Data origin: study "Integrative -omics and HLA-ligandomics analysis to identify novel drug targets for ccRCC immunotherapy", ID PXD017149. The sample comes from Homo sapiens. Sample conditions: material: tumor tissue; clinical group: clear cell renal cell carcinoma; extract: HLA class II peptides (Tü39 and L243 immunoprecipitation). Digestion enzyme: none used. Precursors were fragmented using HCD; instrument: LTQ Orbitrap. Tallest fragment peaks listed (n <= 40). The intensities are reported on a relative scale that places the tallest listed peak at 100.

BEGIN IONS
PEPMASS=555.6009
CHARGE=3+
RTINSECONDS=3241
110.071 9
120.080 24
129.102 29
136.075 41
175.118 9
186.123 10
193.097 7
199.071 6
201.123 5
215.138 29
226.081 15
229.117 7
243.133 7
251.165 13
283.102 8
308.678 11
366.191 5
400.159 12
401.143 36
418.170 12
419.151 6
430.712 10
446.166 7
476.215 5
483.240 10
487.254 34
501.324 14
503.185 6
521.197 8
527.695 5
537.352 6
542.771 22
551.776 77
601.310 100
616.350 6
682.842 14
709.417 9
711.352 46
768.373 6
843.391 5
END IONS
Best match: ENGYVEIEDDIGRR
How sure: confident, 99%
Mods: none | Calculated mass: 1663.7802 Da | Share of listed intensity explained: 71% | Cleavages seen: 11 of 13 | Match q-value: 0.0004 | Protein match: Inhibin beta A chain (INHBA, P08476) | Organism: Homo sapiens | Measured neutral mass: 1663.781 Da
Labelled peaks: {"136.075": "imm. Y", "175.118": "y1", "201.123": "VE-CO internal", "215.138": "EI-CO internal", "226.081": "b2-H2O", "229.117": "VE internal", "243.133": "EI internal", "251.165": "y4^2+", "283.102": "b3-H2O", "308.678": "y5^2+", "366.191": "y6^2+", "430.712": "y7^2+", "446.166": "b4-H2O", "487.254": "y8^2+", "501.324": "y4", "542.771": "y9-H2O^2+", "551.776": "y9^2+", "601.310": "y10^2+", "616.350": "y5", "682.842": "y11^2+", "711.352": "y12^2+", "768.373": "y13^2+", "843.391": "y7-NH3"}